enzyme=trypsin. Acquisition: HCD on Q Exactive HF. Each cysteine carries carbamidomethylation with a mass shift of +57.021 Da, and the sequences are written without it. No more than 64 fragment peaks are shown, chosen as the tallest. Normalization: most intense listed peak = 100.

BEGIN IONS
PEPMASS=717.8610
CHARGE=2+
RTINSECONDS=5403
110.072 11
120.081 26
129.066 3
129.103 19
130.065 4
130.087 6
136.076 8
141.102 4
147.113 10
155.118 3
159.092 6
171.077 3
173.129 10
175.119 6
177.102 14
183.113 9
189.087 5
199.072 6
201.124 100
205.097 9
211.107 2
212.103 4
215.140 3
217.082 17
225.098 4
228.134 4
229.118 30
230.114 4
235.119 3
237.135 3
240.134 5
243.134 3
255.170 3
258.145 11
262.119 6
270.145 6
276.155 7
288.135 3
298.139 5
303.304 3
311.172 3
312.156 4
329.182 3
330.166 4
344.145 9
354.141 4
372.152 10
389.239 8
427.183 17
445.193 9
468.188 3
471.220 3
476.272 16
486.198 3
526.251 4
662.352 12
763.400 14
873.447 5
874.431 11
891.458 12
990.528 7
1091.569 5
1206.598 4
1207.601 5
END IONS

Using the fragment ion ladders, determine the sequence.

Neutral mass 1433.707 Da (precursor m/z 717.8610, 2+).

y series, read from the C-terminus, starting from water plus a proton (19.018):
y1 147.113: +128.095 = K
y2 276.155: +129.042 = E
y3 389.239: +113.084 = L/I
y4 476.272: +87.033 = S
y5 662.352: +186.080 = W
y6 763.400: +101.048 = T
y7 891.458: +128.058 = Q
y8 990.528: +99.070 = V
y9 1091.569: +101.041 = T
y10 1206.598: +115.029 = D
From the last y ion to the intact peptide (MH+): 228.12 = a gap (could be D + L/I, or E + V, in either order)

b series, read from the N-terminus, beginning at a proton (1.007):
b2 229.118: +228.111 = a gap (could be D + L/I, or E + V, or M + P, in either order)
b3 344.145: +115.027 = D
b4 445.193: +101.048 = T

Combined: <228.111>DTVQTWSLEK. These steps give only the mass of each gap. Leu and Ile weigh the same, so both are written L.

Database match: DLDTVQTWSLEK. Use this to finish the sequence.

228.111 Da is DL, whose residues add up to 228.111.
The peptide's calculated mass is 1433.704 Da.

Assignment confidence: confident, 99%
Fragment ions: [(129.103, "y1-H2O"), (130.087, "y1-NH3"), (147.113, "y1"), (159.092, "imm(W)"), (189.087, "int(DT-CO)"), (199.072, "int(DT-H2O)"), (201.124, "a2"), (211.107, "b2-H2O"), (212.103, "int(QT-H2O)"), (215.140, "int(LE-CO)"), (217.082, "int(DT)"), (228.134, "int(VQ)"), (229.118, "b2"), (230.114, "int(QT)"), (243.134, "int(LE)"), (258.145, "y2-H2O"), (276.155, "y2"), (288.135, "int(TW)"), (311.172, "int(TVQ-H2O)"), (312.156, "int(LDT-H2O)"), (329.182, "int(TVQ)"), (330.166, "int(LDT)"), (344.145, "b3"), (389.239, "y3"), (427.183, "b4-H2O"), (445.193, "b4"), (476.272, "y4"), (526.251, "b5-H2O"), (662.352, "y5"), (763.400, "y6"), (873.447, "y7-H2O"), (874.431, "y7-NH3"), (891.458, "y7"), (990.528, "y8"), (1091.569, "y9"), (1206.598, "y10"), (1207.601, "y10 isotope")]